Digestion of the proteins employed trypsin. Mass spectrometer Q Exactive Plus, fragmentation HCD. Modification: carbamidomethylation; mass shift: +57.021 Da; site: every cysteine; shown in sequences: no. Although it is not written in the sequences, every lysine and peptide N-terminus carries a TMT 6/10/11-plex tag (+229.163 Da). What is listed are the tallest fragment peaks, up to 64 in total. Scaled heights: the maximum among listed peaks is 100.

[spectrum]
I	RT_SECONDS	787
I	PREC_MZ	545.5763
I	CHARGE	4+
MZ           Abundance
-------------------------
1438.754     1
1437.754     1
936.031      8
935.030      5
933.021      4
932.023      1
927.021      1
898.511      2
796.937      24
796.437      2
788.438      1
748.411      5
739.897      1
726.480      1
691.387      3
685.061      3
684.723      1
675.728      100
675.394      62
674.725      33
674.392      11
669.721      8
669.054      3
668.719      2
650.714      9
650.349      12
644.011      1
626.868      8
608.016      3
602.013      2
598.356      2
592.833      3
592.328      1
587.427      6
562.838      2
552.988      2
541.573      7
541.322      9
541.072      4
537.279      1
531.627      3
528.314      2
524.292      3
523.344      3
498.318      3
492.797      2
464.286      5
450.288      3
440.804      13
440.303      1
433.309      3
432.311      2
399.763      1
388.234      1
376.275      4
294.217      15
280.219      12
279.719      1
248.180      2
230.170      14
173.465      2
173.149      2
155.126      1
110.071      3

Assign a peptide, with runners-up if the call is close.
KPNEGAEDKFK (99%)

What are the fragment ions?
230.17 -> tag ion | 294.22 -> b1++ | 376.28 -> y1 | 399.76 -> b3++ | 440.80 -> y3++ | 464.29 -> b4++ | 492.80 -> b5++ | 498.32 -> y4++ | 523.34 -> y2 | 528.31 -> b6++ | 531.63 -> y10+++ | 541.07 -> precursor-H2O++++ | 541.32 -> precursor-NH3++++ | 541.57 -> precursor-NH3++++ isotope | 552.99 -> b9+++ | 562.84 -> y5++ | 587.43 -> b1 | 592.83 -> b7++ | 598.36 -> y6++ | 602.01 -> b10+++ | 626.87 -> y7++ | 650.35 -> b8++ | 691.39 -> y8++ | 739.90 -> y9-NH3++ | 748.41 -> y9++ | 796.94 -> y10++

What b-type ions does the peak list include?
b1, b3, b4, b5, b6, b7, b8, b9 and b10.

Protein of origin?
Hyaluronan/mRNA-binding protein domain-containing protein (CTHT_0022330, G0S428, Chaetomium thermophilum), residues 196 to 206.